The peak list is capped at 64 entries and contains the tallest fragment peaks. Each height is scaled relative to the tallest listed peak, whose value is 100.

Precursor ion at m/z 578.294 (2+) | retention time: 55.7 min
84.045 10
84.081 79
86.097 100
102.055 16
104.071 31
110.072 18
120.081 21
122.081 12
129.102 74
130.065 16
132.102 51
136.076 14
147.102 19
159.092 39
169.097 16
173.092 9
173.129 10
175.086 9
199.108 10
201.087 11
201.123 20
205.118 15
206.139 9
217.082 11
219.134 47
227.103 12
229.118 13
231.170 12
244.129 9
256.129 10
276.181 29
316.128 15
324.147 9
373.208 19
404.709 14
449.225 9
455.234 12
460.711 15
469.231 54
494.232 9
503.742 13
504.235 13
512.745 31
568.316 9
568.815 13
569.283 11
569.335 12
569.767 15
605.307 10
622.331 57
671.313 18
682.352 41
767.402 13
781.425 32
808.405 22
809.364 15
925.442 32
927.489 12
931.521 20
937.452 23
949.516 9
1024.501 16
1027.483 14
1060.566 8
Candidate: KDIQHWESL (firm, 99%)
Modifications: none
Matched intensity: 53%
From protein: Ribonucleoside-diphosphate reductase subunit M2 (RRM2, P31350)
Residues: 111-119
Protein's organism: Homo sapiens
Observed mass: 1154.573 Da
Stretches of unproven order: I3-Q4
Assigned peaks: 86.097: immonium L/I | 84.081: immonium K-NH3 | 622.331: b5 | 469.231: b7^2+ | 132.102: y1 | 219.134: y2 | 159.092: immonium W | 512.745: b8^2+ | 937.452: b7 | 808.405: b6 | 201.123: y2-H2O | 110.072: immonium H | 671.313: y5 | 102.055: immonium E | 316.128: WE internal | 404.709: b6^2+ | 1027.483: y8 | 229.118: DI internal | 503.742: b8-H2O^2+ | 504.235: b8-NH3^2+ | 227.103: b2-NH3 | 217.082: ES internal | 569.283: prec-H2O^2+ | 605.307: b5-NH3 | 84.045: immonium E-H2O | 244.129: b2 | 324.147: HW internal

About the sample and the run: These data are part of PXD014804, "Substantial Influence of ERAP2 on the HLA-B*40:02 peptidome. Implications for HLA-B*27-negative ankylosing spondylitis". Origin (species): Homo sapiens. Sample conditions: strain: HMy2.C1R transfected with HLA-B*40:02; material: B lymphoblastoid cells; extract: HLA class I-bound peptides (W6/32 immunoaffinity, acid elution). Protease digestion: not performed. Spectra were recorded on Q Exactive using HCD fragmentation.